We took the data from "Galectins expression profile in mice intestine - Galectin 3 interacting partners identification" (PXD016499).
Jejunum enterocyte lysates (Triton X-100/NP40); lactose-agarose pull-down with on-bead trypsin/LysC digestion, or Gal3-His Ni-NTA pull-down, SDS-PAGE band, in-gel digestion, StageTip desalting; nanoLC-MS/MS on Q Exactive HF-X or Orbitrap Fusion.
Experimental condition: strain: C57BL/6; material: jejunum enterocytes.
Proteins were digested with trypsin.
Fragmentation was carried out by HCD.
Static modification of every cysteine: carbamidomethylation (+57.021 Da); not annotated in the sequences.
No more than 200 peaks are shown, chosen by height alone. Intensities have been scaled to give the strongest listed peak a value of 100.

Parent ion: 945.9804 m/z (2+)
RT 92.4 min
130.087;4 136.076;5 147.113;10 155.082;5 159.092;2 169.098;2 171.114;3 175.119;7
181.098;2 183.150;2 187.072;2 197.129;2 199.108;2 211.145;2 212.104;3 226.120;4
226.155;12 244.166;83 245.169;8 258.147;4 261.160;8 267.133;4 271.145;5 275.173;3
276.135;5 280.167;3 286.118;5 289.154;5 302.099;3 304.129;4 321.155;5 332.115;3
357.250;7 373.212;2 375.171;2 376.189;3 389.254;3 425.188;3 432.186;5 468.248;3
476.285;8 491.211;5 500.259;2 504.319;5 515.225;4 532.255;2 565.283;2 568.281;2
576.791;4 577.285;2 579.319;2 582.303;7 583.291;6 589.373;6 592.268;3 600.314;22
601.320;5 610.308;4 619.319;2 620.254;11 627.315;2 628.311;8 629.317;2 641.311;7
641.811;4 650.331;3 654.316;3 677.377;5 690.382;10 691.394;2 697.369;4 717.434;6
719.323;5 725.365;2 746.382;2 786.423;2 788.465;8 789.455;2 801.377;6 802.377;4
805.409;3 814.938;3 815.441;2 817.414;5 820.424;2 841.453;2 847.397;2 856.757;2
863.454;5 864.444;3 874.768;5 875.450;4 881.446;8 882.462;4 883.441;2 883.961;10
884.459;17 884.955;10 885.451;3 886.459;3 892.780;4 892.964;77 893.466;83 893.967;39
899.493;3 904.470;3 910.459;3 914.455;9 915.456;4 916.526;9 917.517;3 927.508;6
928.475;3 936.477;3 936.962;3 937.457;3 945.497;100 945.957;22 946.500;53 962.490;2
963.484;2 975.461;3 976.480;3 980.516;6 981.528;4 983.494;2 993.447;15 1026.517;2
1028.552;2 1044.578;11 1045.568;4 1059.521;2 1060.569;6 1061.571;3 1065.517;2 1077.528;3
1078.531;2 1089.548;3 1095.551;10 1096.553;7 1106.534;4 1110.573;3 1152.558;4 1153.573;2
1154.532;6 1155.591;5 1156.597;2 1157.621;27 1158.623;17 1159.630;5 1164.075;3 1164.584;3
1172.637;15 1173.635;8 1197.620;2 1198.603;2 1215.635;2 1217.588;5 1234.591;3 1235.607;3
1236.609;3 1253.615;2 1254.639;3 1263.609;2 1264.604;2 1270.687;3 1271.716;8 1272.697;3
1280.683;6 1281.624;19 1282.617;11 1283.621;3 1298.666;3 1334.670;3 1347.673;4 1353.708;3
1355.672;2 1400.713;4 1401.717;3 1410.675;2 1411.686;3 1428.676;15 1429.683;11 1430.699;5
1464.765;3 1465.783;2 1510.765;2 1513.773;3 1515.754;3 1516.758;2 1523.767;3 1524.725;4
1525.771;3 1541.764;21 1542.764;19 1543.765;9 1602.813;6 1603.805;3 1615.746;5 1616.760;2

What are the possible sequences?
(+42.01)-VFSDEVQQQAQLSTIR, probability 90%

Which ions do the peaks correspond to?
y(10) = 1172.637; y(9) = 1044.578; b(5) = 620.254; y(8) = 916.526; a(2) = 261.160; y(10) M+1 = 1173.635; y(11) = 1271.716; y(4) = 476.285; y(7) = 788.465; y(1) = 175.119; y(5) = 589.373; y(6) = 717.434; y(14) = 1602.813; b(2) = 289.154; b(4) = 491.211; b(6) = 719.323; b(2)-H2O = 271.145; y(10)-NH3 = 1155.591; y(15)++ = 875.450; y(3) = 389.254; b(3) = 376.189; prec-H2O++ = 936.962; y(14) M+1 = 1603.805; y(13) = 1515.754; prec-H2O++ M+1 = 937.457; b(8) = 975.461; y(8)-NH3 = 899.493; y(13) M+1 = 1516.758; b(7) = 847.397; y(10)-NH3 M+1 = 1156.597

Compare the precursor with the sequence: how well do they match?
Computed m/z 945.9814, giving -1.1 ppm error.